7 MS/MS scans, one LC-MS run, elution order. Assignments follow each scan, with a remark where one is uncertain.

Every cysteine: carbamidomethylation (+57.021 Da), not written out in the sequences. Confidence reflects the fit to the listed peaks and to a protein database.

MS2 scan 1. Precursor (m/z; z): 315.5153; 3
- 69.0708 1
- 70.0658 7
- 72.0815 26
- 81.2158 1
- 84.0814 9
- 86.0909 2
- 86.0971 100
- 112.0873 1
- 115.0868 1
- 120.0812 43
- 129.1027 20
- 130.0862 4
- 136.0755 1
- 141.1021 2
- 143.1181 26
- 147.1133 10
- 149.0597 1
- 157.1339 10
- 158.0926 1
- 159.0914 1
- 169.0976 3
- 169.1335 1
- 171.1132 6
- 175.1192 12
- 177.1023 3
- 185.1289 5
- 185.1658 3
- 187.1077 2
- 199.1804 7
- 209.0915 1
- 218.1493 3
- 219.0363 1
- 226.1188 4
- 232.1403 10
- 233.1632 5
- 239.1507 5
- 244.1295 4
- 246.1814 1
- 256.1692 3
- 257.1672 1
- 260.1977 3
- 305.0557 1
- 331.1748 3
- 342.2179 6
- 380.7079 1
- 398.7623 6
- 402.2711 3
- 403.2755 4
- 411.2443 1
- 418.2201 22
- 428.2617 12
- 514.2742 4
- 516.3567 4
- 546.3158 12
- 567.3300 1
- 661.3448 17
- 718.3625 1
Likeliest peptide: LAVDKWGR
Probability correct: 0.99
Other possibilities: none found
Precursor neutral mass: 943.524 Da
Residues whose order the peaks leave open: L1-A2
Fragment annotation: 72.0815 -> immonium V | 84.0814 -> immonium K-NH3 | 86.0971 -> immonium L/I | 112.0873 -> immonium R-NH3 | 143.1181 -> int(AV-CO) | 157.1339 -> a2 | 158.0926 -> y1-NH3 | 159.0914 -> immonium W | 171.1132 -> int(AV) | 175.1192 -> y1 | 185.1289 -> b2 | 232.1403 -> y2 | 244.1295 -> int(DK) | 331.1748 -> y5²⁺ | 380.7079 -> y6²⁺ | 418.2201 -> y3 | 546.3158 -> y4 | 661.3448 -> y5

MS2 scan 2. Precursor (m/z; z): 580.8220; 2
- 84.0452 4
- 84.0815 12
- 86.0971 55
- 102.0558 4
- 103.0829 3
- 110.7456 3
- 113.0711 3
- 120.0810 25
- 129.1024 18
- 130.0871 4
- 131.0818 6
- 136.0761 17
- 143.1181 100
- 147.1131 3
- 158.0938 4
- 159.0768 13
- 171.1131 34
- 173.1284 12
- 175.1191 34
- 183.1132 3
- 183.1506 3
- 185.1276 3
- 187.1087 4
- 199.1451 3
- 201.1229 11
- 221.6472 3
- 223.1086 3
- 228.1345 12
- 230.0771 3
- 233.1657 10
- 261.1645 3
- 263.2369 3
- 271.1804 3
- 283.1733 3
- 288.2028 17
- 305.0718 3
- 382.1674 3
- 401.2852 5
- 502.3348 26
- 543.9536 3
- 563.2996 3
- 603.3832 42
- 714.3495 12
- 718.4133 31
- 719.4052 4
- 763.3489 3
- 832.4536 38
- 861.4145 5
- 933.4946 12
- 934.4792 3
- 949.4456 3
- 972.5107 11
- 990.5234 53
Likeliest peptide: GLGTNDTTLIR
Probability correct: 0.90
Other possibilities: none found
Precursor neutral mass: 1159.629 Da
Residues whose order the peaks leave open: G1-L2
Fragment annotation: 86.0971 -> immonium L/I | 131.0818 -> int(GT-CO) | 143.1181 -> a2 | 158.0938 -> y1-NH3 | 159.0768 -> int(GT) | 171.1131 -> b2 | 175.1191 -> y1 | 228.1345 -> b3 | 230.0771 -> int(ND) | 288.2028 -> y2 | 401.2852 -> y3 | 502.3348 -> y4 | 603.3832 -> y5 | 718.4133 -> y6 | 832.4536 -> y7 | 933.4946 -> y8 | 972.5107 -> y9-H2O | 990.5234 -> y9

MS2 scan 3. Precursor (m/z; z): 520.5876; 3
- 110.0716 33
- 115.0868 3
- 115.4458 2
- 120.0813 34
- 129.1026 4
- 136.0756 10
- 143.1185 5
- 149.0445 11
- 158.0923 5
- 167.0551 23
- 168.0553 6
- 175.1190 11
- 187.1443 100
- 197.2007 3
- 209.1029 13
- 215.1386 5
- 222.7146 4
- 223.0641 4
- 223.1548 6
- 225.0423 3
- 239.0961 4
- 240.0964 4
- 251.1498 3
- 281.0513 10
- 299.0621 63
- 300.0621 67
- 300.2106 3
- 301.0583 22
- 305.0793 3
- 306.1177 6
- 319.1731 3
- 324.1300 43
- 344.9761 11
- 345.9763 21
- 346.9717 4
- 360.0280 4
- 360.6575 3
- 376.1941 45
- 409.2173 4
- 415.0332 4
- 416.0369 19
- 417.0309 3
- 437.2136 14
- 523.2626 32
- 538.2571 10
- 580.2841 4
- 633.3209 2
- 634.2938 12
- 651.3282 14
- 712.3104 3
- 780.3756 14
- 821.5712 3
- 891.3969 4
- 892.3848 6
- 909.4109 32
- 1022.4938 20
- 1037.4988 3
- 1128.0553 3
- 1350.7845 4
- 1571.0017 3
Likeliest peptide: TLDAHIEEQFGSGR
Probability correct: 0.99
Other possibilities: none found
Precursor neutral mass: 1558.741 Da
Residues whose order the peaks leave open: T1-L2, D3-A4, S12-G13
Fragment annotation: 110.0716 -> immonium H | 120.0813 -> immonium F | 158.0923 -> y1-NH3 | 175.1190 -> y1 | 187.1443 -> a2 | 209.1029 -> int(AH) | 215.1386 -> b2 | 223.1548 -> int(HI-CO) | 251.1498 -> int(HI) | 319.1731 -> y3 | 324.1300 -> int(DAH) | 376.1941 -> y4 | 437.2136 -> int(LDAH) | 523.2626 -> y5 | 538.2571 -> b5 | 580.2841 -> y10²⁺ | 633.3209 -> y6-H2O | 634.2938 -> y6-NH3 | 651.3282 -> y6 | 780.3756 -> b7 | 891.3969 -> y8-H2O | 892.3848 -> y8-NH3 | 909.4109 -> y8 | 1022.4938 -> y9 | 1037.4988 -> b9

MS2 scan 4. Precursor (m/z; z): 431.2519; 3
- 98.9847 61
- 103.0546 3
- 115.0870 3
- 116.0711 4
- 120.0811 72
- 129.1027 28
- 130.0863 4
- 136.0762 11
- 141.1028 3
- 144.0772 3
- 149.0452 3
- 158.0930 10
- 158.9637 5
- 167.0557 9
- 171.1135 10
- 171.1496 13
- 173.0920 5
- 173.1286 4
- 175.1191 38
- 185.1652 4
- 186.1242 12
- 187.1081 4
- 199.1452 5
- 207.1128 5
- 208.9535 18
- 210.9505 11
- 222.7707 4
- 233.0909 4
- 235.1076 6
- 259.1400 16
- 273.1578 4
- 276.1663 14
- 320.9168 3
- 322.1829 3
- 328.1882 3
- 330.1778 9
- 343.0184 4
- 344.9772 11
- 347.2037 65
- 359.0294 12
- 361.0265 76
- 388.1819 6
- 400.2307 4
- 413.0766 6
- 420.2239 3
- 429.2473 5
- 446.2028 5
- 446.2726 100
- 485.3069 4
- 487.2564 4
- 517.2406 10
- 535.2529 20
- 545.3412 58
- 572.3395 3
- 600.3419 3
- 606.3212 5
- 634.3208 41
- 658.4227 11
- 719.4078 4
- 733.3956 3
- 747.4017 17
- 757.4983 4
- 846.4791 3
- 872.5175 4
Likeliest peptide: FSGKDVVIVATR
Probability correct: 0.75
Other possibilities: FSGKDVVLVATR - 0.20
Precursor neutral mass: 1290.734 Da
Fragment annotation, assuming the first: 120.0811 -> immonium F | 158.0930 -> y1-NH3 | 171.1135 -> int(VA) | 171.1496 -> int(VV-CO) | 173.0920 -> int(AT) | 175.1191 -> y1 | 186.1242 -> int(GK) | 199.1452 -> int(VV) | 207.1128 -> a2 | 235.1076 -> b2 | 259.1400 -> y2-NH3 | 273.1578 -> int(SGK) | 276.1663 -> y2 | 330.1778 -> y3-NH3 | 347.2037 -> y3 | 388.1819 -> int(SGKD) | 420.2239 -> b4 | 429.2473 -> y4-NH3 | 446.2726 -> y4 | 517.2406 -> b5-H2O | 535.2529 -> b5 | 606.3212 -> a6 | 634.3208 -> b6 | 658.4227 -> y6 | 733.3956 -> b7 | 757.4983 -> y7 | 846.4791 -> b8 | 872.5175 -> y8

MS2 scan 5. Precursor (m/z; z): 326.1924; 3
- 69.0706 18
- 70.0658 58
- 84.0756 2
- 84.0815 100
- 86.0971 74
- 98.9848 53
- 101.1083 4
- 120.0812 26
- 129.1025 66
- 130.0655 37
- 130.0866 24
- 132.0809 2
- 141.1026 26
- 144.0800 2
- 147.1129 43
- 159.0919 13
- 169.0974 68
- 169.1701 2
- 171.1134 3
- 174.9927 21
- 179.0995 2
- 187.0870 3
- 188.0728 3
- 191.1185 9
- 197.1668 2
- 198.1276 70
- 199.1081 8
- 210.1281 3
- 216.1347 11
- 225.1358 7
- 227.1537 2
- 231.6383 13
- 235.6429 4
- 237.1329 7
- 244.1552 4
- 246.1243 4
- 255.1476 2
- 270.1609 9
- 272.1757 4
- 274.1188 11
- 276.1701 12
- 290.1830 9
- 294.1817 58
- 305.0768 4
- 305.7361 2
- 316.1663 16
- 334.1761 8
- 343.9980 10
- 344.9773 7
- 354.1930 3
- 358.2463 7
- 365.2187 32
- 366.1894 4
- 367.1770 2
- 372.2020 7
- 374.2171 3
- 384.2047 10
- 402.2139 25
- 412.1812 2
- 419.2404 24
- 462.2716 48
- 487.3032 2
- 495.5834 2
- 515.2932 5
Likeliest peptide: KSWIPAFK
Probability correct: 0.99
Other possibilities: none found
Precursor neutral mass: 975.555 Da
Residues whose order the peaks leave open: K1-S2
Fragment annotation: 70.0658 -> immonium P | 84.0815 -> immonium K-NH3 | 86.0971 -> immonium L/I | 101.1083 -> a1 | 120.0812 -> immonium F | 129.1025 -> y1-H2O | 130.0866 -> y1-NH3 | 141.1026 -> int(PA-CO) | 147.1129 -> y1 | 159.0919 -> immonium W | 169.0974 -> int(PA) | 199.1081 -> b2-NH3 | 216.1347 -> b2 | 231.6383 -> y4²⁺ | 246.1243 -> int(SW-CO) | 274.1188 -> int(SW) | 276.1701 -> y2-H2O | 294.1817 -> y2 | 316.1663 -> int(PAF) | 365.2187 -> y3 | 374.2171 -> a3 | 384.2047 -> b3-H2O | 402.2139 -> b3 | 462.2716 -> y4 | 487.3032 -> a4 | 515.2932 -> b4

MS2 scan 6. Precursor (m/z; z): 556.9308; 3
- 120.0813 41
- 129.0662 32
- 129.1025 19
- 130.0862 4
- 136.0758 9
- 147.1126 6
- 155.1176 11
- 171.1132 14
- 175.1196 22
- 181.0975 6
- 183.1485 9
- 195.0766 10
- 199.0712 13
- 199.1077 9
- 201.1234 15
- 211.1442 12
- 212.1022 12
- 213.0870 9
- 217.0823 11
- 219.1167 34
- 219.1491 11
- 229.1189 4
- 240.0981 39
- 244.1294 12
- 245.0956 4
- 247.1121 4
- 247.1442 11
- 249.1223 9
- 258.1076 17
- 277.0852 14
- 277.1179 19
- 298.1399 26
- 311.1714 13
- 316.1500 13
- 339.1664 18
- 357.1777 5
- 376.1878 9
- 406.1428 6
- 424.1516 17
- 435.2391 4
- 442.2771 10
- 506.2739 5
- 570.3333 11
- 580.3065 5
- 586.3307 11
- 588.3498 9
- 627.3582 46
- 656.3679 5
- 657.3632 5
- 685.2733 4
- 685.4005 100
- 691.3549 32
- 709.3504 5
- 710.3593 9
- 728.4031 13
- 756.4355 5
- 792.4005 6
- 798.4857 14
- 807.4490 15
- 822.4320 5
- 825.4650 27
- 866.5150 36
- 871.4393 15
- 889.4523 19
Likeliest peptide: EQVFEM[+15.9949]PTGGAAIM[+15.9949]R
Probability correct: 0.99
Other possibilities: none found
Precursor neutral mass: 1667.771 Da
Residues whose order the peaks leave open: E1-Q2, F4-M6, G9-A11, I13-M14
Fragment annotation: 120.0813 -> immonium F | 175.1196 -> y1 | 240.0981 -> b2-H2O | 258.1076 -> b2 | 339.1664 -> b3-H2O | 357.1777 -> b3 | 376.1878 -> int(VFE) | 406.1428 -> int(FEM[+15.9949]-H2O) | 424.1516 -> int(FEM[+15.9949]) | 435.2391 -> y3 | 442.2771 -> y4-CH4SO | 506.2739 -> y4 | 570.3333 -> y6-CH4SO | 627.3582 -> y7-CH4SO | 691.3549 -> y7 | 728.4031 -> y8-CH4SO | 792.4005 -> y8 | 871.4393 -> y9-H2O | 889.4523 -> y9

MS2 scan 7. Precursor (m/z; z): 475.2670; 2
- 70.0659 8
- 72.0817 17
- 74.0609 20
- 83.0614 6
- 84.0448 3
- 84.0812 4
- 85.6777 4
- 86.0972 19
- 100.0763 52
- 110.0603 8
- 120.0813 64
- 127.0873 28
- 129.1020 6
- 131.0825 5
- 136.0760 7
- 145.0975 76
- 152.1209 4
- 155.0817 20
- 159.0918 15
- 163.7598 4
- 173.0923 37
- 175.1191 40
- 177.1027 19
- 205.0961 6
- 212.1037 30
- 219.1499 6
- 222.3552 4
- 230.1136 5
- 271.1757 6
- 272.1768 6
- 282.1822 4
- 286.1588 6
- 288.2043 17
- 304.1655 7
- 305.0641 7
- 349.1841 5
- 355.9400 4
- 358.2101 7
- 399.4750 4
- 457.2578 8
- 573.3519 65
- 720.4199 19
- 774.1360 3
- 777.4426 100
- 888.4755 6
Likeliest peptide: ATGFVWLR
Probability correct: 0.95
Other possibilities: none found
Precursor neutral mass: 948.519 Da
Residues whose order the peaks leave open: A1-T2, V5-W6
Fragment annotation: 72.0817 -> immonium V | 74.0609 -> immonium T | 86.0972 -> immonium L/I | 120.0813 -> immonium F | 145.0975 -> a2 | 155.0817 -> b2-H2O | 159.0918 -> immonium W | 173.0923 -> b2 | 175.1191 -> y1 | 177.1027 -> int(GF-CO) | 205.0961 -> int(GF) | 212.1037 -> b3-H2O | 230.1136 -> b3 | 271.1757 -> y2-NH3 | 288.2043 -> y2 | 304.1655 -> int(GFV) | 457.2578 -> y3-NH3 | 573.3519 -> y4 | 720.4199 -> y5 | 777.4426 -> y6

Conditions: The sample: organism: Cyperus esculentus var. sativus. The peptides come from proteins digested with trypsin. Spectra were acquired by HCD fragmentation; the instrument was Q Exactive HF.